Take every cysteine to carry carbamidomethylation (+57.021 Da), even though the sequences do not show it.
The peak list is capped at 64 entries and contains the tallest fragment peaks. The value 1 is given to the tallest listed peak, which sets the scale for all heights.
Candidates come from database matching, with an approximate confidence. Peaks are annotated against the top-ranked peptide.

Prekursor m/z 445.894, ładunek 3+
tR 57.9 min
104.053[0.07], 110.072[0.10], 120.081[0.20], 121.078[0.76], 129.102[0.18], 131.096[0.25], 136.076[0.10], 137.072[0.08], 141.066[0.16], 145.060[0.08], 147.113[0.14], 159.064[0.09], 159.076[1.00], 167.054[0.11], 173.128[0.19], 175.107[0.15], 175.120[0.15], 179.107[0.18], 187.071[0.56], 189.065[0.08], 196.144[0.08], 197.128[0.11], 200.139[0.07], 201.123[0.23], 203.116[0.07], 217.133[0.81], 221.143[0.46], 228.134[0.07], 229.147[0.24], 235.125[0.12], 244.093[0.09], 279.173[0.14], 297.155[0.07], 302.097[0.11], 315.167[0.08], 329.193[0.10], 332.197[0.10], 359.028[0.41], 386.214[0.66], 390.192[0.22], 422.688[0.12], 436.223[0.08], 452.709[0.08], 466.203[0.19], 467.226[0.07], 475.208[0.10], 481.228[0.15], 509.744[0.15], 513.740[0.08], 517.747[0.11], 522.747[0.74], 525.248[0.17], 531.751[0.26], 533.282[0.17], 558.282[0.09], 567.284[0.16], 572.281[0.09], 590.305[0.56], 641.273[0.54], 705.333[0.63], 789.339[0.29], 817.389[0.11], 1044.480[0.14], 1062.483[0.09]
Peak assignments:
110.072: imm. H
173.128: a2
175.107: y2
201.123: b2
297.155: b4-H2O
315.167: b4
452.709: b9^2+
481.228: b10^2+
522.747: b11-H2O^2+
531.751: b11^2+
572.281: b12-H2O^2+
817.389: b8
1044.480: b11-H2O
1062.483: b11
Rank 1: LSGGDHIHSGTVVG
Confidence: firm
Other possibilities: nothing close
Elemental formula: C56H90N18O20; Calculated monoisotopic mass: 1334.6579 Da; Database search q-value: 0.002; From protein: Ribulose bisphosphate carboxylase large chain (rbcL, P34915); Location: 320-333; Species: Physcomitrium patens; Termini: one end was not made by the enzyme

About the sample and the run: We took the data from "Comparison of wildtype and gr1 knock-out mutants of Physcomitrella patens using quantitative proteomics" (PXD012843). The sample analysed here came from Physcomitrium patens. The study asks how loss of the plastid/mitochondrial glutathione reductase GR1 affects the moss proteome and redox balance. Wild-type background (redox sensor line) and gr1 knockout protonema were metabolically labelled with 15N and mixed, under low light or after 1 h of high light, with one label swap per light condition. The sample: material: protonema; treatment: high light; time: 1 h; mixed genotypes: wild type background (plastid roGFP2 sensor line) and gr1 knockout. The proteins underwent trypsin digestion. Instrument and fragmentation method: Q Exactive, HCD.